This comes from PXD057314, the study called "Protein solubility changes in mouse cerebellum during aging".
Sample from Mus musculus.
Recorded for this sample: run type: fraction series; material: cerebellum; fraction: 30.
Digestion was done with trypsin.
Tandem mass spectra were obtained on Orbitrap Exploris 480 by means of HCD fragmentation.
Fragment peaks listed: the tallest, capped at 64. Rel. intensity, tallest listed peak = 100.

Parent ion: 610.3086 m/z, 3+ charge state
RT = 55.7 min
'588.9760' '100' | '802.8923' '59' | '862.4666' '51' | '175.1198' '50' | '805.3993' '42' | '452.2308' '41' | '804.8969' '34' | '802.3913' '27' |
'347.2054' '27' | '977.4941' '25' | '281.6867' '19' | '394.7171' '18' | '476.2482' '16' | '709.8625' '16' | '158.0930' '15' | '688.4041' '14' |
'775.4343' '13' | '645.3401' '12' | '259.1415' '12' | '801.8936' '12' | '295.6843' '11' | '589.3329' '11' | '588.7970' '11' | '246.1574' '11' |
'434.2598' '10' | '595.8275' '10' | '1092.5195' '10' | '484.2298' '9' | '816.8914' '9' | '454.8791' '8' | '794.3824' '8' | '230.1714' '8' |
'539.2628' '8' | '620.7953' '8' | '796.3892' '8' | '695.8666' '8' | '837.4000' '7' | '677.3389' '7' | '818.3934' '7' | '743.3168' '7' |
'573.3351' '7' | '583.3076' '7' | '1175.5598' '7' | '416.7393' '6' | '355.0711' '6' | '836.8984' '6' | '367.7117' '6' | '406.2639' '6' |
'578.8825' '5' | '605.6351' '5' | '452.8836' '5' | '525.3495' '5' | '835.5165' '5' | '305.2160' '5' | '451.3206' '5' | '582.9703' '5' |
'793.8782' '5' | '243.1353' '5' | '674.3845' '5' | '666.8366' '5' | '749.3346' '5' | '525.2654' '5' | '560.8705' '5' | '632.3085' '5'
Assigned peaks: {"y1 +R": 175.1198, "y3 +AT": 347.2054, "y4 +E": 476.2482, "y5 +L": 589.3329, "y6 +V": 688.4041, "y7 +S": 775.4343, "y8 +S": 862.4666, "y9 +D": 977.4941, "y10 +D": 1092.5195, "b1 +[TMTpro]-E": 434.2598, "b2^2 +R": 295.6843, "b5^2 +M[Oxidation]DD": 484.2298, "b8^2 +SSV": 620.7953, "b9^2 +L": 677.3389, "y1-17": 158.0930, "y2-17": 259.1415, "y11-64": 1175.5598, "b2-17": 573.3351, "a1": 406.2639, "parent-64^3": 588.9760, "tag ion": 305.2160}
Sequences that fit:
1. [TMTpro]-ERM[Oxidation]DDSSVLEATR (0.99)
Formula: C67[13C]7H126N20[15N]2O29S
Calculated monoisotopic mass: 1827.8957 Da
Mass error: +4.5 ppm
Matched intensity: 45%
Backbone bonds with an ion: 11 of 12
Protein's organism: Mus musculus
Precursor neutral mass: 1827.904 Da
Order taken from the database: A11-T12